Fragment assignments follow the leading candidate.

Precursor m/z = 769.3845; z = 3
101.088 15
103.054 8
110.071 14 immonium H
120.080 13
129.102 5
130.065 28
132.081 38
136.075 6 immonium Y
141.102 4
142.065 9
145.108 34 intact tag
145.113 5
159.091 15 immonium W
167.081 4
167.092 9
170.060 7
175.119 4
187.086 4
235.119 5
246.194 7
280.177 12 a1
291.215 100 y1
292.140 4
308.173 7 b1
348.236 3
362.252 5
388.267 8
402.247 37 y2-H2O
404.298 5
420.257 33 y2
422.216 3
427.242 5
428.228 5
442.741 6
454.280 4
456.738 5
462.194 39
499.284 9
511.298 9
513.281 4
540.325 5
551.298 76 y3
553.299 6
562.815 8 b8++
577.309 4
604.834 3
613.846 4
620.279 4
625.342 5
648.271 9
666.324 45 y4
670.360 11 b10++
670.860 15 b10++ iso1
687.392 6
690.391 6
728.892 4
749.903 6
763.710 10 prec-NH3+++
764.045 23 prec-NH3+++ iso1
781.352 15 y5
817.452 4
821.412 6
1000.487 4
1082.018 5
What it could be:
#1 [iTRAQ4plex]-YPIEH[Carbamidomethyl]GIITNWDDMEK[iTRAQ4plex] | uncertain
#2 [iTRAQ4plex]-YPIE[Carbamidomethyl]HGIITNWDDMEK[iTRAQ4plex] | outside chance
Positional isomers that this scan does not fully resolve.

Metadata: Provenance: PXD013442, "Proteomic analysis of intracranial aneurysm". Biological source: Homo sapiens. Sample details: material: brain vessel tissue; groups in itraq mix: control and three intracranial aneurysm subgroups (pooled). Protease for the digest: trypsin. The instrument in this experiment was LTQ Orbitrap; ions were fragmented by HCD.